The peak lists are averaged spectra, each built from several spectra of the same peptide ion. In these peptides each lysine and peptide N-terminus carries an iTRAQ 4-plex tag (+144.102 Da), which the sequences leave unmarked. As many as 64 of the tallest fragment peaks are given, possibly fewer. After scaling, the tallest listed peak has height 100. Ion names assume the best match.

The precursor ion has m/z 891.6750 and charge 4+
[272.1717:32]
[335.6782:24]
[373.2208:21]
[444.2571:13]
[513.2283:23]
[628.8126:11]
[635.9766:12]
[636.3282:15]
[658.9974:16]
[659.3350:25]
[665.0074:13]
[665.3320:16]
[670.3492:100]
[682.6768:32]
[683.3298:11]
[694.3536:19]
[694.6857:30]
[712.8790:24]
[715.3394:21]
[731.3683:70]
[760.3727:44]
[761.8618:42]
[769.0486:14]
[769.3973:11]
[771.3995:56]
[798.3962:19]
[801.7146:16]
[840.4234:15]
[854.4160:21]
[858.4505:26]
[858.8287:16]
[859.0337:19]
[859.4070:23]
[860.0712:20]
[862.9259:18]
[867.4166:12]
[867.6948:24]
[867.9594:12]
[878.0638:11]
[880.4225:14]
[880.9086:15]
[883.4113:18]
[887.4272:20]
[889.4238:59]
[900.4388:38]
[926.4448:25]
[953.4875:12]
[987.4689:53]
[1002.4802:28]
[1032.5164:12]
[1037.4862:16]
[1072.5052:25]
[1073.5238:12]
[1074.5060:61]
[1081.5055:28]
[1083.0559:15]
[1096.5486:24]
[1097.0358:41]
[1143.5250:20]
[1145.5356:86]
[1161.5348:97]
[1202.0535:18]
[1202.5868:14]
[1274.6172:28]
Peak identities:
272.1717,y2+ +PR
373.2208,y3+ +T
444.2571,y4+ +A
670.3492,y6+ +PE
335.6782,y6++
771.3995,y7+ +T
900.4388,y8+ +E
987.4689,y9+ +S
1074.5060,y10+ +S
1161.5348,y11+ +S
1274.6172,y12+ +L
760.3727,b5+
761.8618,b10++
889.4238,b13++ +PSA
1002.4802,b15++ +PE
1081.5055,b17++ +SA
1145.5356,b18++ +Q
883.4113,y8-NH3+
1143.5250,y11-H2O+
628.8126,y12-H2O++
926.4448,b7-H3PO4+
712.8790,b10-H3PO4++
880.4225,b13-H2O++
880.9086,b13-NH3++
953.4875,b15-H3PO4++
1037.4862,b16-NH3++
1032.5164,b17-H3PO4++
1072.5052,b17-H2O++
1096.5486,b18-H3PO4++
887.4272,precursor-NH3++++
513.2283,int. PESAQ
1097.0358,b18-H3PO4++ isotope
Top candidate: VSWENPS[Phospho]PEKPSAPESAQLSSSETPEATPR (98%)
Mods: phosphorylation on S7
Calculated mass: 3562.6708 Da
Intensity explained: 64%
Cleavages seen: 15 of 29
Protein: Pleckstrin homology domain-containing family O member 2 (Plekho2, Q8K124)

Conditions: Species of origin: Mus musculus. The peptide ions were fragmented by HCD.